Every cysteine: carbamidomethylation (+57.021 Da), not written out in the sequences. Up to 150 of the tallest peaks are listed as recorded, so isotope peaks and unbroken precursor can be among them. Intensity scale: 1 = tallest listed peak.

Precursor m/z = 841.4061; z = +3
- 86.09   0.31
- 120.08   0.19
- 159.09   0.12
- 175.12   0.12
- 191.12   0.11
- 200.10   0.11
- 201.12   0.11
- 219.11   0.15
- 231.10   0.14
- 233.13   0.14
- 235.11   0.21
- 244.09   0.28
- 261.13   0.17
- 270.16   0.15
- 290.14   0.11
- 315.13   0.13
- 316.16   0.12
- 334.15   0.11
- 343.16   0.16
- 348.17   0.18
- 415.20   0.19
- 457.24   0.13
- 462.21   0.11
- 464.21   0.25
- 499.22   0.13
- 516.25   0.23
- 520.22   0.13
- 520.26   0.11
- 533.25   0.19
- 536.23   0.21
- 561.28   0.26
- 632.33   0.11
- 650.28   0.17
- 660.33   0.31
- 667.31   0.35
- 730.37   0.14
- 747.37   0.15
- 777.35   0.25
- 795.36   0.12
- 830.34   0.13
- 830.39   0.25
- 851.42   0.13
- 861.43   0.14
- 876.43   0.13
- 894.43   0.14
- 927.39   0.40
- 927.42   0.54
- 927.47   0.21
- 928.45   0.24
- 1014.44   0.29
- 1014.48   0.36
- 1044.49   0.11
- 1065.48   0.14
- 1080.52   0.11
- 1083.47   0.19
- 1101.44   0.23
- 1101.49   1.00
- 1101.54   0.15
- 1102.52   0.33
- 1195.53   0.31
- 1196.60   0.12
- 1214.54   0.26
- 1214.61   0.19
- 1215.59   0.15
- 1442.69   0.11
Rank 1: FADQVVSFWDLLSSPYFTEDR, high, 99%
Modifications: none; Formula: C118H164N26O36; Matched intensity: 47%; Backbone bonds with an ion: 11 of 20; From protein: Epiplakin (EPPK1, P58107); Organism: Homo sapiens; Precursor neutral mass: 2521.196 Da; Order not fixed by the main ion series: F1-A2, D3-V5, P15-Y16, F17-R21
Peak assignments:
ion	m/z
imm. L/I	86.09
imm. F	120.08
imm. W	159.09
a(2)	191.12
b(2)	219.11
SF internal	235.11
y(5) 2+	334.15
DQV internal	343.16
WDL internal	415.20
y(7) 2+	464.21
y(8)-NH3 2+	499.22
VSFW internal	520.26
b(5)	561.28
y(5)-NH3	650.28
b(6)	660.33
y(5)	667.31
b(7)	747.37
b(8)-H2O	876.43
b(8)	894.43
y(7)	927.42
y(8)	1014.44
b(9)	1080.52
y(9)-H2O	1083.47
y(9)	1101.49
b(10)	1195.53
y(12)	1442.69

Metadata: Material from Homo sapiens was analysed. Experimental condition: material: induced pluripotent stem cells; strain: 32R1-P32. Digestion: trypsin. MS instrument: TripleTOF 5600.